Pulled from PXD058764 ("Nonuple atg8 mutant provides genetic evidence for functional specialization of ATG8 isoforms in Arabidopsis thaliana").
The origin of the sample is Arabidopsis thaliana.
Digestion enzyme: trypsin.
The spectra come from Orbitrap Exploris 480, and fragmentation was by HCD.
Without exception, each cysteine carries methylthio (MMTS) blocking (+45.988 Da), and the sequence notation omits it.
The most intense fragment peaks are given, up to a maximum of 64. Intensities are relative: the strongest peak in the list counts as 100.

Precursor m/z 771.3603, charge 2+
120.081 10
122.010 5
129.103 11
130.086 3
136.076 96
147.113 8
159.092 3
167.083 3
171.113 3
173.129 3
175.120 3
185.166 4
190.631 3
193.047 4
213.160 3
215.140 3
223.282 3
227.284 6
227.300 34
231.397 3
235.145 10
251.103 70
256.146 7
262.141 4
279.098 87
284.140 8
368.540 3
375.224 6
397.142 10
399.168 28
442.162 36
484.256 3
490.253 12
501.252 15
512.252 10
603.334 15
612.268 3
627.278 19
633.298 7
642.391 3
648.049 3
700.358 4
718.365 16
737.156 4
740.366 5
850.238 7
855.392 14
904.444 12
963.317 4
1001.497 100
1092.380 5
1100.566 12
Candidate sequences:
#1 DYYVPWDIDLDK, confident, 99%
Modified residues: none; Monoisotopic mass: 1540.7086 Da; Error: -1.6 ppm; Matched intensity: 78%; Cleavages seen: 10 of 11; Observed mass: 1540.706 Da
Ion assignments: y1-H2O = 129.103 | y1-NH3 = 130.086 | immonium Y = 136.076 | y1 = 147.113 | immonium W = 159.092 | a2 = 251.103 | internal PW-CO = 256.146 | y2 = 262.141 | b2 = 279.098 | internal PW = 284.140 | y3 = 375.224 | internal PWD = 399.168 | b3 = 442.162 | y4 = 490.253 | y8++ = 501.252 | internal PWDI = 512.252 | y5 = 603.334 | internal PWDID = 627.278 | y6-H2O = 700.358 | y6 = 718.365 | internal PWDIDL = 740.366 | y7 = 904.444 | y8 = 1001.497 | y9 = 1100.566